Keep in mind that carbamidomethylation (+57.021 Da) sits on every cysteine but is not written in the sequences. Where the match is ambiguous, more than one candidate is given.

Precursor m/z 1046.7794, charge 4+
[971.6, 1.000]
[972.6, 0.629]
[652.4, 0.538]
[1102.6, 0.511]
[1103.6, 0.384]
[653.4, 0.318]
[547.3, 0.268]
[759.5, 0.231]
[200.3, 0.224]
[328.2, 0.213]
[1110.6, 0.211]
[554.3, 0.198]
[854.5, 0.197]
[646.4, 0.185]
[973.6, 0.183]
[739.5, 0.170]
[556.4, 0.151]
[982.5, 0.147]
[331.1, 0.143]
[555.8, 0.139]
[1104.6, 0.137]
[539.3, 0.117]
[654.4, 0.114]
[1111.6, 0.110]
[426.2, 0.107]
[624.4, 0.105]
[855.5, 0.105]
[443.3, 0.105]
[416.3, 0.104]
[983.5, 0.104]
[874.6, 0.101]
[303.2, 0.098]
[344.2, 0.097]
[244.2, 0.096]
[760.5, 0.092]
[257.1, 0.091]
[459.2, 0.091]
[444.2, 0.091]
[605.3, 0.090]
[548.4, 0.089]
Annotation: {"y2 +QR": 303.2, "y3 +L": 416.3, "y4 +M": 547.3, "y5 +V": 646.4, "y6 +I": 759.5, "y7 +D": 874.6, "y8 +P": 971.6, "y9 +M": 1102.6, "b1 +(carb)-R": 200.3, "b2 +Q": 328.2, "b4 +PN": 539.3, "b5 +I": 652.4, "b6 +S": 739.5, "b7 +D": 854.5, "b8 +Q": 982.5, "b9 +Q": 1110.6, "b9(2+)": 555.8, "b10(2+) +V": 605.3, "a5": 624.4, "y4+i": 548.4, "y6+i": 760.5, "b7+i": 855.5, "y8+i": 972.6, "b8+i": 983.5, "y9+i": 1103.6, "b9+i": 1111.6}
Top candidate: (carb)-RQPNISDQQVSALSYSDQIQQPLTNQVMPDIVMLQR
ID confidence: weak
Precursor neutral mass: 4183.088 Da

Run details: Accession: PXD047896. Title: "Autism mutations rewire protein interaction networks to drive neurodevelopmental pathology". The biological source of the sample is Homo sapiens. Experimental condition: method: Orbitrap Fusion Lumos, label-free. The protease here was trypsin. Fragmentation type: HCD. Fragments were measured at unit resolution, so match them within 0.5 m/z.